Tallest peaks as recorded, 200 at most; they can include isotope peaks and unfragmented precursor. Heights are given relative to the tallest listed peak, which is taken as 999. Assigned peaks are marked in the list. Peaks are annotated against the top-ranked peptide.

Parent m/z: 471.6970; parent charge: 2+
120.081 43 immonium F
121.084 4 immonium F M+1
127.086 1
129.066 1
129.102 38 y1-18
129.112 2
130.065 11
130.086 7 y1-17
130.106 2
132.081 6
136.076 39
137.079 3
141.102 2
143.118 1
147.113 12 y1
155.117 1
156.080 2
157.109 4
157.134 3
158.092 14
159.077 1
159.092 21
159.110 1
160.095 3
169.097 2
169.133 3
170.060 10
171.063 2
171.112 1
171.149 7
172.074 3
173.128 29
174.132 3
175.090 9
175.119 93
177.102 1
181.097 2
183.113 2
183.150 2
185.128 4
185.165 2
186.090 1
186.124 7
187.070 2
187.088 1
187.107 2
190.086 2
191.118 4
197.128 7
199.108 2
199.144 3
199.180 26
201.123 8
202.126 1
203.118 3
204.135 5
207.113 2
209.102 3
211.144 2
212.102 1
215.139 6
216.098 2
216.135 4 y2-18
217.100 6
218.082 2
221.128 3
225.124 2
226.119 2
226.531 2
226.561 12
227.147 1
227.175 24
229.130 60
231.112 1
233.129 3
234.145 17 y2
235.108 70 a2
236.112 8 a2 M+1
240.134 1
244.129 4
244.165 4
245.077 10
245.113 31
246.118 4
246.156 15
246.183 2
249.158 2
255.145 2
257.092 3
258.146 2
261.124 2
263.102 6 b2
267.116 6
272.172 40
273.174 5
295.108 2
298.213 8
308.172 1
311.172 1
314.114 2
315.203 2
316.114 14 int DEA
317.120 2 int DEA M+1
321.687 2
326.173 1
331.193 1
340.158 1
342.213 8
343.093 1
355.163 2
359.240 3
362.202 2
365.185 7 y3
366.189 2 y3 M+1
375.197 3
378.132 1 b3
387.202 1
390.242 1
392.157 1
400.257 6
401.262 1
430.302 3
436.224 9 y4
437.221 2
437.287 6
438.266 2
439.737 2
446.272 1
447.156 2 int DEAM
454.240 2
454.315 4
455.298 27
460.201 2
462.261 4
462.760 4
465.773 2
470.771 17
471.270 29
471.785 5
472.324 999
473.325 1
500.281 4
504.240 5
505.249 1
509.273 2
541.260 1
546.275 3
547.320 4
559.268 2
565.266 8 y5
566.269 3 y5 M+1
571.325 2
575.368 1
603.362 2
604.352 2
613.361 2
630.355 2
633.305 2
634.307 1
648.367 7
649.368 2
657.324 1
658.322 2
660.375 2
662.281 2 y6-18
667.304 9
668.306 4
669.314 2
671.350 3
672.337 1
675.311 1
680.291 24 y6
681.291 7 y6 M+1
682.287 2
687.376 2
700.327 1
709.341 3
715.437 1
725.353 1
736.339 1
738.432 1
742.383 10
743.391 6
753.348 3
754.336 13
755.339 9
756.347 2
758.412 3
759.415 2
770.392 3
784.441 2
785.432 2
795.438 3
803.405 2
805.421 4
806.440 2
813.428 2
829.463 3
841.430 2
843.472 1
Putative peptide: DFDEAMSK, probability 0.95
Mods: none
Elemental formula: C39H59N9O16S
Monoisotopic mass: 941.3800 Da
Precursor mass error: -0.6 ppm
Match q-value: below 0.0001
From protein: Phosphomannomutase (Ferpe_1295, H9UCY0)
Peptide ends: one end was not made by the enzyme

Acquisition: Organism(s): Fervidobacterium pennivorans DSM 9078. Sample details: strain: DSM 9078; genome: CP003260. The proteins had been digested by trypsin. Spectra were acquired on Orbitrap Exploris 480.